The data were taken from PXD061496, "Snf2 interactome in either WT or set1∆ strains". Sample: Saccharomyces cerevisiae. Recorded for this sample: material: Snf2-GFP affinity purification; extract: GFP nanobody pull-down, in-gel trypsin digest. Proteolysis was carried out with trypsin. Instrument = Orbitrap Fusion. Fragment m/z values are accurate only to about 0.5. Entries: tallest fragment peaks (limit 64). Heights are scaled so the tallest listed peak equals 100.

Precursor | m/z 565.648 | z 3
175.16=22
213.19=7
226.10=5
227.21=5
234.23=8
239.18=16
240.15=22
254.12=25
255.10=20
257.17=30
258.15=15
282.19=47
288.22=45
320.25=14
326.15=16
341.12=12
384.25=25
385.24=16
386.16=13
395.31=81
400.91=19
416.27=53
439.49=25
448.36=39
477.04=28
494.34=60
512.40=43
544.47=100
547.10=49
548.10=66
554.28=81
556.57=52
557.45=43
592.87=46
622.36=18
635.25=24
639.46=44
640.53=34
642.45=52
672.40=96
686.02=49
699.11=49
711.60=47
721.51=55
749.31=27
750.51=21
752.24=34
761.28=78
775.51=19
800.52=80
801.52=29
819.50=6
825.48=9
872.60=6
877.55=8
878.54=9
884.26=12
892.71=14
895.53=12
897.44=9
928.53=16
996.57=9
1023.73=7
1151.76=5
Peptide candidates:
#1 (cam)-QLLVQQQQQQQLR | less likely, 30%
Peak identities:
175.16=22 "y1"
213.19=7 "?"
226.10=5 "?"
227.21=5 "?"
234.23=8 "?"
239.18=16 "?"
240.15=22 "?"
254.12=25 "?"
255.10=20 "?"
257.17=30 "?"
258.15=15 "?"
282.19=47 "b2-NH3"
288.22=45 "y2"
320.25=14 "b5++"
326.15=16 "?"
341.12=12 "?"
384.25=25 "b6++ or a3"
385.24=16 "?"
386.16=13 "?"
395.31=81 "b3-NH3"
400.91=19 "y6++"
416.27=53 "y3"
439.49=25 "b7-H2O++"
448.36=39 "b7++"
477.04=28 "?"
494.34=60 "b4-NH3"
512.40=43 "b8++"
544.47=100 "y4"
547.10=49 "?"
548.10=66 "?"
554.28=81 "?"
556.57=52 "?"
557.45=43 "?"
592.87=46 "y9++"
622.36=18 "b5-NH3"
635.25=24 "?"
639.46=44 "b5"
640.53=34 "?"
642.45=52 "y10++"
672.40=96 "y5"
686.02=49 "?"
699.11=49 "y11++"
711.60=47 "?"
721.51=55 "?"
749.31=27 "?"
750.51=21 "?"
752.24=34 "?"
761.28=78 "b12++"
775.51=19 "?"
800.52=80 "y6"
801.52=29 "y6 isotope"
819.50=6 "?"
825.48=9 "?"
872.60=6 "?"
877.55=8 "b7-H2O"
878.54=9 "b7-NH3"
884.26=12 "?"
892.71=14 "?"
895.53=12 "b7"
897.44=9 "?"
928.53=16 "y7"
996.57=9 "?"
1023.73=7 "b8"
1151.76=5 "b9"